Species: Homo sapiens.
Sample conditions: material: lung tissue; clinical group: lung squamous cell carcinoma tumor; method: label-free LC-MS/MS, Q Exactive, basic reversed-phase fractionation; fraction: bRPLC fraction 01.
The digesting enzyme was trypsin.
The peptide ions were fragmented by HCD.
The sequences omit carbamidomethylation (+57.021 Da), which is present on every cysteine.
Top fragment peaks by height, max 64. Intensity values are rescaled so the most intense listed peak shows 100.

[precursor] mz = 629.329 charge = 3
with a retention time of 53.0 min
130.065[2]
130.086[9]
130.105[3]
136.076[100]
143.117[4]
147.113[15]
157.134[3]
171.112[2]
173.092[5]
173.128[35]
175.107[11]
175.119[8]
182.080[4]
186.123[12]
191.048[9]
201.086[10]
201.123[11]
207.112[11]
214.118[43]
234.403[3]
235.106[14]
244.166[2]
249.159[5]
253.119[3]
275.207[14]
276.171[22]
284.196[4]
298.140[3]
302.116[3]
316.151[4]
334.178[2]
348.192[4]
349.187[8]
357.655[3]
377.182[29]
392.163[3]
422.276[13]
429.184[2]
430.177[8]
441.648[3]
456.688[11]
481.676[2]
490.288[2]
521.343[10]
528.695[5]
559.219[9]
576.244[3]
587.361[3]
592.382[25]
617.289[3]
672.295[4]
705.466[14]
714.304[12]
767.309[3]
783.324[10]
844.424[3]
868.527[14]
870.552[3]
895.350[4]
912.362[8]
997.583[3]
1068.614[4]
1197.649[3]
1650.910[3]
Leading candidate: [Carbamyl]-M[Oxidation]KQELEAEYLAVFKK 0.99
Chemical formula: C85H136N20O26S | Explained intensity: 51% | Cleavages seen: 11 of 14
Assigned peaks:
mz,ion
130.086,y1-NH3
136.076,imm. Y
143.117,internal AV-CO
147.113,y1
171.112,internal AV
173.092,internal EA-CO
191.048,b1
201.086,internal EA
275.207,y2
276.171,internal FK
284.196,internal LAV
302.116,b2-NH3
348.192,internal YLA
422.276,y3
430.177,b3-NH3
490.288,y8-H2O++
521.343,y4
559.219,b4-NH3
576.244,b4
592.382,y5
672.295,b5-NH3
705.466,y6
868.527,y7
1068.614,y9
1197.649,y10